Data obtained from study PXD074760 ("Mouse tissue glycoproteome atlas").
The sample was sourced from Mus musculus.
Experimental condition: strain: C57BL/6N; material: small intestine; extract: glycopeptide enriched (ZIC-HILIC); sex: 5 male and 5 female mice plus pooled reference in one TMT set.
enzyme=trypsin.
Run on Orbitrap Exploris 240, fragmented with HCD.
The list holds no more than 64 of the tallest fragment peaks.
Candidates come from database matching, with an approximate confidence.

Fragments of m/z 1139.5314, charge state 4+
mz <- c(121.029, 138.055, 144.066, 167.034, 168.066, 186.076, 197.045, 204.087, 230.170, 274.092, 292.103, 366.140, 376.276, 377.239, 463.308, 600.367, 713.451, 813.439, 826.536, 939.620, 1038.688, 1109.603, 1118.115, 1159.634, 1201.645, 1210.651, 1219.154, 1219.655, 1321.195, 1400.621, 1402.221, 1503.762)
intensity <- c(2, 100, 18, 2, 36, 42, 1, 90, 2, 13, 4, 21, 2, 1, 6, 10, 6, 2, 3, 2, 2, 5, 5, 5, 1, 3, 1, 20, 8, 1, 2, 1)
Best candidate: (tmt)-FTC(cam)NQTTDVIIIHSK(tmt) plus an N-glycan near 2320 Da; its composition is open - very likely
Peaks accounted for: [(138.055, "ox HexNAc fragment"), (144.066, "ox HexNAc fragment"), (168.066, "ox HexNAc-2H2O"), (186.076, "ox HexNAc-H2O"), (204.087, "ox HexNAc"), (230.170, "intact tag"), (274.092, "ox NeuAc-H2O"), (292.103, "ox NeuAc"), (366.140, "ox HexHexNAc"), (376.276, "y1"), (377.239, "b1"), (463.308, "y2"), (600.367, "y3"), (713.451, "y4"), (813.439, "Y1^3"), (826.536, "y5"), (939.620, "y6"), (1038.688, "y7"), (1118.115, "Y0^2"), (1219.655, "Y1^2"), (1321.195, "Y2^2"), (1402.221, "Y3^2")]